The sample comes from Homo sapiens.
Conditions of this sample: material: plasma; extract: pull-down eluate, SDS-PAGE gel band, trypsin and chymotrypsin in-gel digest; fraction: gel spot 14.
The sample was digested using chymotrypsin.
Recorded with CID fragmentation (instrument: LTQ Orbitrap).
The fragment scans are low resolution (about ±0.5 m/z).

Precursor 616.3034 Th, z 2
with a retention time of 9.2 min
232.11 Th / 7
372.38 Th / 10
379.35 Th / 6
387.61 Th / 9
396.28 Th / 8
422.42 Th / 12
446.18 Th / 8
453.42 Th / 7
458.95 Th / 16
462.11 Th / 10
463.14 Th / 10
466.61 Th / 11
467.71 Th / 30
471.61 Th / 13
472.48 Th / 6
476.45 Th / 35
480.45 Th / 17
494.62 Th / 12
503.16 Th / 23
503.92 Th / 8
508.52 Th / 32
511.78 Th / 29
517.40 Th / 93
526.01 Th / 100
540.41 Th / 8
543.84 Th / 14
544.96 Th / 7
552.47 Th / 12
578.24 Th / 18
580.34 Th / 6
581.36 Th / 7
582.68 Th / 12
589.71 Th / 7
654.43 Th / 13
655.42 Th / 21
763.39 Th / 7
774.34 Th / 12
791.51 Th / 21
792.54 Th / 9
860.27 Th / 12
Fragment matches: y4 578.24 | y6 763.39 | y7 860.27 | y9²⁺ 552.47 | b3 372.38 | b5 540.41 | b6 654.43 | b7 791.51 | b7²⁺ 396.28 | b8²⁺ 476.45 | b9²⁺ 526.01 | b7-NH3 774.34 | b7 iso1 792.54
Match: KSRPANHC[+57.0215]VY (confident, 99%)
Modified residues: carbamidomethylation on C8 | Theoretical neutral mass: 1230.5928 Da | Mass error: -0.4 ppm | Share of listed intensity explained: 38% | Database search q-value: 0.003 | Protein: C4b-binding protein alpha chain (C4BPA, P04003) | Location: 380-389 | Organism: Homo sapiens | Precursor neutral mass: 1230.592 Da | Peptide ends: one end was not made by the enzyme | Residues whose order the peaks leave open: S2-R3